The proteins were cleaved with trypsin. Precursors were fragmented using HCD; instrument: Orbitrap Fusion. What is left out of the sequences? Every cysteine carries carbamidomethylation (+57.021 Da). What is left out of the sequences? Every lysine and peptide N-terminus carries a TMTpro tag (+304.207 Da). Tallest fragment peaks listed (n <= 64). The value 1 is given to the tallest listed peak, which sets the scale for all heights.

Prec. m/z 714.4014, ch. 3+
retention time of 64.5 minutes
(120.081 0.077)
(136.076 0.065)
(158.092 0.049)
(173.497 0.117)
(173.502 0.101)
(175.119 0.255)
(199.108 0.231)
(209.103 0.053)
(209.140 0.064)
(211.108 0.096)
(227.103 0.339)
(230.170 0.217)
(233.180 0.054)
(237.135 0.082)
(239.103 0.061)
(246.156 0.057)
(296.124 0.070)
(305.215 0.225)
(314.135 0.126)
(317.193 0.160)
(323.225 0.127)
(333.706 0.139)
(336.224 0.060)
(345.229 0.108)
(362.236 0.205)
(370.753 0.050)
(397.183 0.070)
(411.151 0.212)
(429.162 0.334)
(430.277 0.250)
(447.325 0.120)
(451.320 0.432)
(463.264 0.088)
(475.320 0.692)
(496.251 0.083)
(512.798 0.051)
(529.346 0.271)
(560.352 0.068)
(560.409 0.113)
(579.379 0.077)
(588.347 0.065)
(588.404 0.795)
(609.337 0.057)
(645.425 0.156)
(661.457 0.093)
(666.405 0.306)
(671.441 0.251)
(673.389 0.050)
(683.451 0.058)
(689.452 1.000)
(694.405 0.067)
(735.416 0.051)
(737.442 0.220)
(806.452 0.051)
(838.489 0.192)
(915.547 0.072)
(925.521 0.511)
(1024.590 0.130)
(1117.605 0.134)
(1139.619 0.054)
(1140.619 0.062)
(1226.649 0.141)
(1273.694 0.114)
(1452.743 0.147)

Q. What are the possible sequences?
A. GLLTPESDVSTAHVLAAR
Confidence in the match: confident, 99%
Lower-ranked matches: none found

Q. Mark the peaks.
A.
158.092,y1-17
175.119,y1
199.108,internal-TP
209.103,internal-AH
209.140,internal-HV-28
227.103,internal-PE
237.135,internal-HV
246.156,y2
296.124,internal-PES-18
305.215,intact tag
314.135,internal-PES
317.193,y3
333.706,y6(2+)
362.236,b1
397.183,internal-STAH
429.162,internal-PESD
430.277,y4
447.325,a2
463.264,y9(2+)
475.320,b2
512.798,y10(2+)
529.346,y5
560.409,a3
588.404,b3
661.457,a4
666.405,y6
671.441,b4-18
689.452,b4
737.442,y7
838.489,y8
915.547,b6
925.521,y9
1024.590,y10
1117.605,b8
1139.619,y11
1140.619,y11 13C
1226.649,y12
1452.743,y14

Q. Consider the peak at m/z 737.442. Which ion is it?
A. The ion observed at m/z 737.442 is y7. It represents the last 7 residues (AHVLAAR), charge 1+.